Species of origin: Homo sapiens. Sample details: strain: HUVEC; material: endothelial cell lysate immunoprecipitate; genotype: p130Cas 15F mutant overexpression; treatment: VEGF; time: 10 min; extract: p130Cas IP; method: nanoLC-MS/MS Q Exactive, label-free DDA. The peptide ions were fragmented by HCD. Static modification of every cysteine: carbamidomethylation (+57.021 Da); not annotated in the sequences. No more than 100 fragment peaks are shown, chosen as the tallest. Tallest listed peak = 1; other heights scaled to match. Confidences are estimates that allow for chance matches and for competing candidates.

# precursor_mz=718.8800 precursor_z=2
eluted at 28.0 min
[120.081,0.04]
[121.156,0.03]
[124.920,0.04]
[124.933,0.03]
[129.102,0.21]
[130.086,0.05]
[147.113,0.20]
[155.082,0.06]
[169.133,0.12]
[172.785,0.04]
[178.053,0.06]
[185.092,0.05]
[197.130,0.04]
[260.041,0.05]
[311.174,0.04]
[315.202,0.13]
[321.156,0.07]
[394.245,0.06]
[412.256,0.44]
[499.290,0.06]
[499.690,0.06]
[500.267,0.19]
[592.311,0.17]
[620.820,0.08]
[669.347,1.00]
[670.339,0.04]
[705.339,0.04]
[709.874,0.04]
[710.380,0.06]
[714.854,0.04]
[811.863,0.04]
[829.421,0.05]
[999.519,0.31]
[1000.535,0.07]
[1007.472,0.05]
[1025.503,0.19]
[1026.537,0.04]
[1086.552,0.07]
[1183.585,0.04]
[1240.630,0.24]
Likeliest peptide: VPGPSPQFQSPPAK
Match probability: 0.99
Next best: -
Mods: none
Molecular formula: C66H101N17O19
Calculated monoisotopic mass: 1435.7460 Da
Precursor mass error: -0.4 ppm
Protein: Breast cancer anti-estrogen resistance protein 1 (BCAR1, P56945)
Organism: Homo sapiens
Measured neutral mass: 1435.745 Da
Fragment annotation: {"y1 +K": 147.113, "y3 +PA": 315.202, "y4 +P": 412.256, "y5 +S": 499.290, "y9": 999.519, "y9(2+)": 500.267, "y10 +S": 1086.552, "y11(2+) +P": 592.311, "y12 +G": 1240.630, "y12(2+)": 620.820, "y13(2+) +P": 669.347, "b2 +VP": 197.130, "b10": 1025.503, "y1-H2O": 129.102, "y1-NH3": 130.086, "y4-H2O": 394.245, "a2": 169.133, "p-H2O(2+)": 709.874, "internal-PG": 155.082, "internal-PS": 185.092, "Imm-F": 120.081, "p-H2O(2+) isotope": 710.380}